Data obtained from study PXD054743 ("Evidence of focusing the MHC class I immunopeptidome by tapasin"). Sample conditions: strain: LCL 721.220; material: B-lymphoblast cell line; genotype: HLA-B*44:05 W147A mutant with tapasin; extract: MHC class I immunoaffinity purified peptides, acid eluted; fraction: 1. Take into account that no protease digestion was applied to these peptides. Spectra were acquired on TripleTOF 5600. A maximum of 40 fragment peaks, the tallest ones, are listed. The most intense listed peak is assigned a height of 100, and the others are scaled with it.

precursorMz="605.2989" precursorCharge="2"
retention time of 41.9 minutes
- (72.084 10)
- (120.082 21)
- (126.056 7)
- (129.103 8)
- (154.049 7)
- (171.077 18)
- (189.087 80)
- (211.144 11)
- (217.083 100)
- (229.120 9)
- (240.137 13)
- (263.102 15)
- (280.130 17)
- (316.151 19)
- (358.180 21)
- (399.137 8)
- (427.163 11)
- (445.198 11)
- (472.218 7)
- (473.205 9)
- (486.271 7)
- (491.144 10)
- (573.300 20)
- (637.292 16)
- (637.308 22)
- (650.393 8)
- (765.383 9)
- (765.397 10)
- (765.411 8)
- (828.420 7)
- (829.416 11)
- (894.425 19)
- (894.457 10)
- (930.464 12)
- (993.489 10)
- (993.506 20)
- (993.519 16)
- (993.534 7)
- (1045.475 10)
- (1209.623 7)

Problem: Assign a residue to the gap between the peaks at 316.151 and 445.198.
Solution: The gap comes to 129.047. The residue that fits is glutamate (E), residue mass 129.043.

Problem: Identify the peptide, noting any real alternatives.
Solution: SEVEKPLM[Oxidation]NF
Conf.: secure, 99%

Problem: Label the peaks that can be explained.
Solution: {"217.083": "b(2)", "189.087": "a(2)", "637.308": "y(5)", "120.082": "imm F", "358.180": "int PLM[Oxidation]", "573.300": "p-CH4SO^2+", "993.506": "y(8)", "316.151": "b(3)", "894.425": "y(7)", "280.130": "y(2)", "263.102": "y(2)-NH3", "930.464": "b(8)", "427.163": "y(3)", "445.198": "b(4)", "211.144": "int PL", "765.397": "y(6)", "229.120": "int EV", "765.411": "b(7)-H2O"}

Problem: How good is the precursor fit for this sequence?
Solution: We calculate m/z 605.2946, so the error is +7.0 ppm.